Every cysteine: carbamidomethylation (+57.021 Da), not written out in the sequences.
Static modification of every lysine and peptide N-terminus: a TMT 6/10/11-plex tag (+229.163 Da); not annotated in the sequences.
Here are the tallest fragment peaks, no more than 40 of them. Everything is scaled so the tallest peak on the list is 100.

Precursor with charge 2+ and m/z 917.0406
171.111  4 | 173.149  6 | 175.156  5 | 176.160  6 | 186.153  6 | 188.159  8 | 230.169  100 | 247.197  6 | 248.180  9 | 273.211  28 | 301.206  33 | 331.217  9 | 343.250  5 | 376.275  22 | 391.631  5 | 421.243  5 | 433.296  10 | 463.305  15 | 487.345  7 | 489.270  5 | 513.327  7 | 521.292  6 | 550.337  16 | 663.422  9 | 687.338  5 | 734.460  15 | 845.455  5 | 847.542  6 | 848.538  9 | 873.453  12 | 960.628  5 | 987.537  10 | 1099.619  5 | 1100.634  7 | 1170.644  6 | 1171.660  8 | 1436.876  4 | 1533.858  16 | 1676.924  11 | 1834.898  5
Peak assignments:
230.169,tag ion
273.211,a1
301.206,b1
376.275,y1
463.305,y2
550.337,y3
663.422,y4
734.460,y5
845.455,a7
847.542,y6
873.453,b7
960.628,y7
1099.619,b9
1170.644,b10
Matches:
1. APTGSTELLALSSK: 0.99
PTMs: only the fixed ones
Molecular formula: C75[13C]8H143N17[15N]2O26
Precursor error: +0.3 ppm
Share of listed intensity explained: 60%
Backbone bonds with an ion: 8 of 13
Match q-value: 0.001
Protein: Fanconi anemia core complex-associated protein 100 (Faap100, A2ACJ2)
Residues the ladder does not order: P2-E7

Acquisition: The study covers Homo sapiens and Mus musculus. Conditions of this sample: method: TMT isobaric labelling, high pH reversed-phase fractionation, nanoLC-MS/MS DDA; fraction: fraction 3. The digesting enzyme was trypsin. The spectra were recorded with HCD fragmentation.